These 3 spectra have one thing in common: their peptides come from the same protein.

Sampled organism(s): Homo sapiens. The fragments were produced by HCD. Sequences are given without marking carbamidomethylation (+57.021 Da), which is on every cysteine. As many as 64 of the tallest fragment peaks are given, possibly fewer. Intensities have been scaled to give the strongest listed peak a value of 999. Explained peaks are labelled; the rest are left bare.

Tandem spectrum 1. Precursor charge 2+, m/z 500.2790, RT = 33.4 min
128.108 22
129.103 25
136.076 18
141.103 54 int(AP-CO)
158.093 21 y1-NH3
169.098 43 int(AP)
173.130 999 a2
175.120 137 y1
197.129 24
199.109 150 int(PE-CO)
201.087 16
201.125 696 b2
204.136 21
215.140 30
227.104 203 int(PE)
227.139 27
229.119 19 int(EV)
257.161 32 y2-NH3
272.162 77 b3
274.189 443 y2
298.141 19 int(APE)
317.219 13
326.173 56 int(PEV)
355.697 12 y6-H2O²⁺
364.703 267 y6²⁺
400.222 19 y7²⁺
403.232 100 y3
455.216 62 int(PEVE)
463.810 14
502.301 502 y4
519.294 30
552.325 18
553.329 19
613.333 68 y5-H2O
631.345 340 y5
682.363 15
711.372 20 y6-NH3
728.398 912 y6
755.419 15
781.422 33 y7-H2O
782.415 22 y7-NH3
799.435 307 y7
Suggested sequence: SLAPEVEVR
Match probability: 0.99

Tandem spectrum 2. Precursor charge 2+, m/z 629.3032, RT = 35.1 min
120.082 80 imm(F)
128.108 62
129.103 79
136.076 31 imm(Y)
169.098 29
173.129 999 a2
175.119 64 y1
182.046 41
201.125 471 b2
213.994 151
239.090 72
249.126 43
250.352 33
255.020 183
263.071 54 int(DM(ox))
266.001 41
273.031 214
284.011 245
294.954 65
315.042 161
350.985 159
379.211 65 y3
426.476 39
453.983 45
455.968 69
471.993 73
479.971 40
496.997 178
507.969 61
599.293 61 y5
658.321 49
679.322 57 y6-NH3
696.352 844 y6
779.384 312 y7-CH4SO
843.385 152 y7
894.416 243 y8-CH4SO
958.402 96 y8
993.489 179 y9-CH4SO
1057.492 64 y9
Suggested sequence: TVVDM(ox)PGYGFR
Match probability: 0.99

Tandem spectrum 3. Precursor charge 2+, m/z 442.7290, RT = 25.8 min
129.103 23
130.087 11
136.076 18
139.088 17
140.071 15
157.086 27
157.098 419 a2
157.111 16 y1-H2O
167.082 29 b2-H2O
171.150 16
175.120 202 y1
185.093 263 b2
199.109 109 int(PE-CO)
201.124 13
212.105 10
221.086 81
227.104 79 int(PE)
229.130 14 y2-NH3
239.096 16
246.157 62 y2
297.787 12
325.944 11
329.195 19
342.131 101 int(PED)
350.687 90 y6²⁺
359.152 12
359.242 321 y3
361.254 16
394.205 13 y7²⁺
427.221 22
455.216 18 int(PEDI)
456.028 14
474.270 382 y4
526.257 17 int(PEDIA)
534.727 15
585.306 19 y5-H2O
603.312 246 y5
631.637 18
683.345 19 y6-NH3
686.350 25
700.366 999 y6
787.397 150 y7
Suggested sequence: PSPEDIAR
Match probability: 0.99

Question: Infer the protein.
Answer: GTP-binding protein 8 (GTPBP8, Q8N3Z3).

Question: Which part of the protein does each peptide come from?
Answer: PSPEDIAR (73-80), SLAPEVEVR (132-140), TVVDMPGYGFR (161-171).

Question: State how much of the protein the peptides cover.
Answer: 10% of the protein: 28 of 284 residues.